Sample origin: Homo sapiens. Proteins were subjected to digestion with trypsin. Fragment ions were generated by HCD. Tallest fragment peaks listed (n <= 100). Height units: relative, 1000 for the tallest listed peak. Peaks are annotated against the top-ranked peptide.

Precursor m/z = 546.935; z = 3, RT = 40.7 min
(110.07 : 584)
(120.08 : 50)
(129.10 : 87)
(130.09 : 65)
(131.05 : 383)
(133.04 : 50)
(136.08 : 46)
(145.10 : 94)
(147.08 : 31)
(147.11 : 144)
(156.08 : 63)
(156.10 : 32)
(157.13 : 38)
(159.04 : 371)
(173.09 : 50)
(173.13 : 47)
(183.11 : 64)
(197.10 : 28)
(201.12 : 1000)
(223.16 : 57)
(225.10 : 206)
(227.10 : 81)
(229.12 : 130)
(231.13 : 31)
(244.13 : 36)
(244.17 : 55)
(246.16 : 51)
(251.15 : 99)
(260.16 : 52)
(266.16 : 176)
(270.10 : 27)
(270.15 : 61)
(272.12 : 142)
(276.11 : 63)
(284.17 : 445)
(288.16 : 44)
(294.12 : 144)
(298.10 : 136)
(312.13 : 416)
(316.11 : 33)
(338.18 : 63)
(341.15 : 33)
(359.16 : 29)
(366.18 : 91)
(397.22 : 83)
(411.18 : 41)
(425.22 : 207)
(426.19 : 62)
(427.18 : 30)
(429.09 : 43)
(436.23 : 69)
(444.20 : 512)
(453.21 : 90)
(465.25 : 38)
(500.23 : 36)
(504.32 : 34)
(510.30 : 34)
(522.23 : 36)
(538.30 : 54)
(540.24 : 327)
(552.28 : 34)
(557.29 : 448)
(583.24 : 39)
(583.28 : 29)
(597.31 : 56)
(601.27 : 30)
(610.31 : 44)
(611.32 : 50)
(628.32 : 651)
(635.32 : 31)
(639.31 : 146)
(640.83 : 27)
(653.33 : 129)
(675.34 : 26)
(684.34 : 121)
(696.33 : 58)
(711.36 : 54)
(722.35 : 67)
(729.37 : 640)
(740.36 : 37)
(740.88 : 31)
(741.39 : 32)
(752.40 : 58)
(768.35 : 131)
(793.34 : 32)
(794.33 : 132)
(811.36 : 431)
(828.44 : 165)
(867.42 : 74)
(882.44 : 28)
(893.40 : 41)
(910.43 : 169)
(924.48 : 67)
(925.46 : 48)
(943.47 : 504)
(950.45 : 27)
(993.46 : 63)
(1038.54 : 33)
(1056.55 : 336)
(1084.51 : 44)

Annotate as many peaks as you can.
H immonium 110.07
y1-H2O+ 129.10
y1-NH3+ 130.09
a1+ 131.05
C(cam) immonium 133.04
int. TA-CO 145.10
y1+ 147.11
b1+ 159.04
int. TA 173.09
int. IS-CO 173.13
int. IS-H2O 183.11
int. SH-CO 197.10
int. IS 201.12
int. HL-CO 223.16
int. SH 225.10
int. LD 229.12
a2+ 244.13
int. HL 251.15
y2-H2O+ 266.16
int. C(cam)H-CO 270.10
int. ISS-H2O 270.15
b2+ 272.12
y2+ 284.17
int. ISS 288.16
int. SSH-H2O 294.12
int. C(cam)H 298.10
int. SSH 312.13
int. SHL 338.18
b3-H2O+ 341.15
b3+ 359.16
int. HLD 366.18
int. LC(cam)H 411.18
int. ISSH 425.22
y3-H2O+ 426.19
y3-NH3+ 427.18
y3+ 444.20
int. SHLD 453.21
int. HLDV 465.25
y4+ 557.29
y10++ 597.31
y5+ 628.32
y11++ 640.83
y12-H2O++ 675.34
y12++ 684.34
b6+ 696.33
y6-H2O+ 711.36
y6+ 729.37
y13++ 740.88
y13++ 13C 741.39
b7-H2O+ 793.34
b7+ 811.36
y7+ 828.44
a8+ 882.44
b8+ 910.43
y8-H2O+ 925.46
y8+ 943.47
b9-H2O+ 993.46
y9-H2O+ 1038.54
y9+ 1056.55

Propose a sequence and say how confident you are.
(carb)-DISSHLDVTALC(cam)HK
Probability: 99%
Alternative assignments: n/a

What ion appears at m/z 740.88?
m/z 740.88 is y13++: the last 13 residues (ISSHLDVTALCHK), charge 2+.

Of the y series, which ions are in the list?
y1, y2, y3, y4, y5, y6, y7, y8, y9, y10, y11, y12 and y13.

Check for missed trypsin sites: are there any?
No missed cleavages.

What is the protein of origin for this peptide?
cGMP-specific 3',5'-cyclic phosphodiesterase (PDE5A, O76074), residues 158 to 171.